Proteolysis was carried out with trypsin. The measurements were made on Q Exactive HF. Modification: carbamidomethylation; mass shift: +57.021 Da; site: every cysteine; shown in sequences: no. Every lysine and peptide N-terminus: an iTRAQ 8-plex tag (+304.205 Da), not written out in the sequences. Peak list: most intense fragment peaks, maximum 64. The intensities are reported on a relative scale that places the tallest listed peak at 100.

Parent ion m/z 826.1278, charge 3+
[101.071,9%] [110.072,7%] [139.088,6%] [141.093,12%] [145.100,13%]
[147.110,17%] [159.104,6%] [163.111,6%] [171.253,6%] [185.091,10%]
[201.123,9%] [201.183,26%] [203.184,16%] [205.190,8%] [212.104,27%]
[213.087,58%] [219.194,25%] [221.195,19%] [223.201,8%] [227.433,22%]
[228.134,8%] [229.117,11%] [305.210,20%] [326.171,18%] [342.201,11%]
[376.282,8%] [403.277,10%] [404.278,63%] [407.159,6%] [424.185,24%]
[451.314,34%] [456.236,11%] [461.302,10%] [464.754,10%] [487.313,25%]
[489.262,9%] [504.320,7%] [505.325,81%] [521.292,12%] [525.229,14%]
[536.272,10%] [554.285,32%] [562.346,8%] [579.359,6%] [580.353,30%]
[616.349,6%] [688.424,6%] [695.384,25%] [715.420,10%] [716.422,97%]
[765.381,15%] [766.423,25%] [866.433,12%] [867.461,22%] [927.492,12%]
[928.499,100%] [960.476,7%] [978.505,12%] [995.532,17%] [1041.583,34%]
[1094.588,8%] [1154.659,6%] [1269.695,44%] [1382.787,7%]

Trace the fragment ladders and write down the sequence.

From precursor m/z 826.1278 and charge 3+, the neutral mass comes to 2475.362 Da.

Reading the y ions from the C-terminus, with water plus a proton (19.018) as the start:
y1 451.314: +432.296 = K(+304.21)
y2 580.353: +129.039 = E
y3 695.384: +115.031 = D
y4 766.423: +71.039 = A
y5 867.461: +101.038 = T
y6 995.532: +128.071 = Q
y7 1094.588: +99.056 = V
Last y ion to MH+: 1381.78 = unidentified residues

In the b series, reading runs from the N-terminus and begins at a proton (1.007):
b1 404.278: +403.271 = V with the terminal +304.21
b2 505.325: +101.047 = T
b4 716.422: +211.097 = a gap, perhaps N + P
b6 928.499: +212.077 = a gap, perhaps D + P
b7 1041.583: +113.084 = L/I
b8 1154.659: +113.076 = L/I
b9 1269.695: +115.036 = D
b10 1382.787: +113.092 = L/I

Putting the steps together: VT<gap 211.097><gap 212.077>LLDLVQTADEK. This is not a full sequence. L is written for L/I.

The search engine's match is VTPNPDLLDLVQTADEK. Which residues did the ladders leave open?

PN accounts for the 211.097 gap (calc. 211.096).
PD accounts for the 212.077 gap (calc. 212.080).
Whole peptide: calculated 2475.368 Da, measured 2475.362.

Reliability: high
Ion assignments: 928.499 is b6 | 716.422 is b4 | 505.325 is b2 | 404.278 is b1 | 213.087 is int PD | 1269.695 is b9 | 1041.583 is b7 | 451.314 is y1 | 580.353 is y2 | 212.104 is int PN | 766.423 is y4 | 487.313 is b2-H2O | 695.384 is y3 | 867.461 is y5 | 305.210 is tag ion | 326.171 is int PDL | 995.532 is y6 | 978.505 is y6-NH3 | 229.117 is int DL | 342.201 is int DLL | 185.091 is int PD-CO | 489.262 is y6-H2O^2+ | 201.123 is int DL-CO | 101.071 is Imm-Q | 562.346 is y2-H2O | 228.134 is int VQ | 1094.588 is y7 | 376.282 is a1 | 1382.787 is b10 | 688.424 is a4 | 1154.659 is b8